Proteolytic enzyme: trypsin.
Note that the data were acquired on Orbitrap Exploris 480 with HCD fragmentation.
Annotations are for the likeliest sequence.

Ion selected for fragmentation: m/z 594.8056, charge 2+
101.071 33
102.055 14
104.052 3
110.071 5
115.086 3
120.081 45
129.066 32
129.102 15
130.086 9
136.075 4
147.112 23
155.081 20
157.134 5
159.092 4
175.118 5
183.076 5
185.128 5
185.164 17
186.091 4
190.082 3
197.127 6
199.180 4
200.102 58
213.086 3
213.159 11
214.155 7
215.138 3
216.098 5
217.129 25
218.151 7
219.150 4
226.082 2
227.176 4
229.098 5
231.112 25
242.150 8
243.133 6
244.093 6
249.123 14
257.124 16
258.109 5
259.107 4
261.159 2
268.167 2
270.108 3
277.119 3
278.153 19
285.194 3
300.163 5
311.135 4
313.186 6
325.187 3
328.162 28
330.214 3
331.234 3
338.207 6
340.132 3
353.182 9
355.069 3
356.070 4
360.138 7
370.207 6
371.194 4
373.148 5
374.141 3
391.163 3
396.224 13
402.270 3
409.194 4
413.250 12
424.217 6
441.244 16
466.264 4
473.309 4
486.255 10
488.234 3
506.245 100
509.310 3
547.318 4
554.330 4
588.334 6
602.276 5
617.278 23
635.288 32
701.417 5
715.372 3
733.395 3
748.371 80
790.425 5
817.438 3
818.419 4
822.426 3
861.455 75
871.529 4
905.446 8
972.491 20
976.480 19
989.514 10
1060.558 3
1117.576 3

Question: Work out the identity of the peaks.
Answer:
- 147.112: y1
- 278.153: y2
- 409.194: y3
- 506.245: y4
- 635.288: y5
- 748.371: y6
- 861.455: y7
- 989.514: y8
- 1060.558: y9
- 1117.576: y10
- 129.066: b2
- 200.102: b3
- 328.162: b4
- 441.244: b5
- 554.330: b6
- 129.102: y1-H2O
- 130.086: y1-NH3
- 488.234: y4-H2O
- 617.278: y5-H2O
- 972.491: y8-NH3
- 486.255: y8-H2O^2
- 311.135: b4-NH3
- 424.217: b5-NH3
- 101.071: a2
- 413.250: a5
- 199.180: int. LL-CO
- 214.155: int. QL-CO
- 215.138: int. LE-CO
- 227.176: int. LL
- 242.150: int. QL
- 243.133: int. LE
- 257.124: int. GAQ
- 313.186: int. AQL
- 360.138: int. PMM
- 370.207: int. GAQL
- 102.055: Imm-E
- 104.052: Imm-M

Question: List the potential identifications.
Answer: AGAQLLEPMMK (prob. 0.90)
Likely co-fragmented peptide: EFNEFEEANKHQAVIDAALAK (4+), giving y2 218.151, b2 277.119, y3 331.234, b3 391.163, y4 402.270, y5 473.309, y6 588.334, y7 701.417, y9 871.529